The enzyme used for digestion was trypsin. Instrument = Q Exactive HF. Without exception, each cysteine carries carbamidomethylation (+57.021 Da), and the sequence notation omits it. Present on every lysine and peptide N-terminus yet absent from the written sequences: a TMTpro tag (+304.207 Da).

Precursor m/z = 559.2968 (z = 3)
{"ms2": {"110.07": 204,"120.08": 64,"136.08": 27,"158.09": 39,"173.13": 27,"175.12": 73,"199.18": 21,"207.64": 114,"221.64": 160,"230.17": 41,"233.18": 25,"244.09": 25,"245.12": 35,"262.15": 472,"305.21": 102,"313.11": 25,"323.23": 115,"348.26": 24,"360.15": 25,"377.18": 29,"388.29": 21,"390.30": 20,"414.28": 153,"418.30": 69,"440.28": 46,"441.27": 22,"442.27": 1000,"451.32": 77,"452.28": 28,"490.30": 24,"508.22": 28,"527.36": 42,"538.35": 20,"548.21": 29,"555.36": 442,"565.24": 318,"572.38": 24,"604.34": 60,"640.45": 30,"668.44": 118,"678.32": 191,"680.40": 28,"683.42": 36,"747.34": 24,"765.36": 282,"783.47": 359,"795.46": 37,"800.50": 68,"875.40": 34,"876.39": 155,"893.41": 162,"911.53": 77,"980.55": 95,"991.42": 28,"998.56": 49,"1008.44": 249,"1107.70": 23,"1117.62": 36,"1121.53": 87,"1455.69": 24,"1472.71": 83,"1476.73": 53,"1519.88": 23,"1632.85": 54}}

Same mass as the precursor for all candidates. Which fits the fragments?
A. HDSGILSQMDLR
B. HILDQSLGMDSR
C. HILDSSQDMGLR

Option B.

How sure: 99%
Peaks accounted for: 110.07 Imm-H | 158.09 y1-NH3 | 175.12 y1 | 221.64 b1++ | 244.09 internal DQ | 245.12 y2-NH3 | 262.15 y2 | 305.21 cleaved tag | 360.15 y3-NH3 | 377.18 y3 | 414.28 a1 | 442.27 b1 | 508.22 y4 | 527.36 a2 | 548.21 y5-NH3 | 555.36 b2 | 565.24 y5 | 640.45 a3 | 668.44 b3 | 678.32 y6 | 747.34 y7-H2O | 765.36 y7 | 783.47 b4 | 875.40 y8-H2O | 876.39 y8-NH3 | 893.41 y8 | 911.53 b5 | 980.55 b6-H2O | 991.42 y9-NH3 | 998.56 b6 | 1008.44 y9 | 1121.53 y10